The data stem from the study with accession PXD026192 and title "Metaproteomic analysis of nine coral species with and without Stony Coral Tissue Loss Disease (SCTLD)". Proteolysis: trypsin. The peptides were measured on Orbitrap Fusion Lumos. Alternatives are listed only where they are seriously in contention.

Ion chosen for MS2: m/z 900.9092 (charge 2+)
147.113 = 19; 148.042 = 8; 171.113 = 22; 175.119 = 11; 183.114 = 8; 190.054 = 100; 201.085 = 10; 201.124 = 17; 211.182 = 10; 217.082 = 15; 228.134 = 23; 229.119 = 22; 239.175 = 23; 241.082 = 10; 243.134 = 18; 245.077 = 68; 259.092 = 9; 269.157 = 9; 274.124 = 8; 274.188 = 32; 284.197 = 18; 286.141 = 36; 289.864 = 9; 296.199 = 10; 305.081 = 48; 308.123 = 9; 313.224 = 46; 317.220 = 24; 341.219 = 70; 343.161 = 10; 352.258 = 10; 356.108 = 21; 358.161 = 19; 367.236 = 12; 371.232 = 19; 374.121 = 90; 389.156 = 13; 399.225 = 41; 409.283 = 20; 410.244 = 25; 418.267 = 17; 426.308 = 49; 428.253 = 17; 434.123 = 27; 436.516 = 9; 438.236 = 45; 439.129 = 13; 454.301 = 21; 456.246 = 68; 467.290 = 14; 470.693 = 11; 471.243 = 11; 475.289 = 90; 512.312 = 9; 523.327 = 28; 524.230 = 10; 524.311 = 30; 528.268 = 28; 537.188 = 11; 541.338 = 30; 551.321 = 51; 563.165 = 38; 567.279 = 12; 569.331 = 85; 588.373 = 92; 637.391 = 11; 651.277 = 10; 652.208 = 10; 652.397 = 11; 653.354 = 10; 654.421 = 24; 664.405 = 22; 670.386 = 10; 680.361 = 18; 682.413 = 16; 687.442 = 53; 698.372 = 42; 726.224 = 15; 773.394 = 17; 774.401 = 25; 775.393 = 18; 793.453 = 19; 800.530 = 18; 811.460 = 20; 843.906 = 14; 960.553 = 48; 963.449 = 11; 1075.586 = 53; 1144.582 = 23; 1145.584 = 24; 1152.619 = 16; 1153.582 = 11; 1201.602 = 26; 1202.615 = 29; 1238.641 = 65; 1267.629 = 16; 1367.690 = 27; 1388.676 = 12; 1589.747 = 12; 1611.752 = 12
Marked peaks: b1 at 190.054; y6 at 588.373; y5 at 475.289; DEE internal at 374.121; y11 at 1238.641; y7 at 687.442; y10 at 1075.586; y9 at 960.553; b2 at 305.081; b4 at 563.165; b3 at 434.123; y12 at 1367.690; y3 at 317.220; DEE-H2O internal at 356.108; y1 at 147.113; VLGT internal at 371.232; y8 at 800.530; y4 at 418.267; b5 at 726.224; YDC[+57.0215] internal at 439.129; y14 at 1611.752; DEEY internal at 537.188; b2-CH4SO at 241.082
Peptide matches:
1. [+42.0106]-M[+15.9949]DEEYDC[+57.0215]IVLGTGLK, 0.99
Modifications: acetylation on the N-terminus, oxidation on M1 and carbamidomethylation on C7; Formula: C76H121N17O29S2; Intensity explained: 35%; Cleavages seen: 13 of 14; Observed mass: 1799.804 Da; Order not shown by the fragments: G13-L14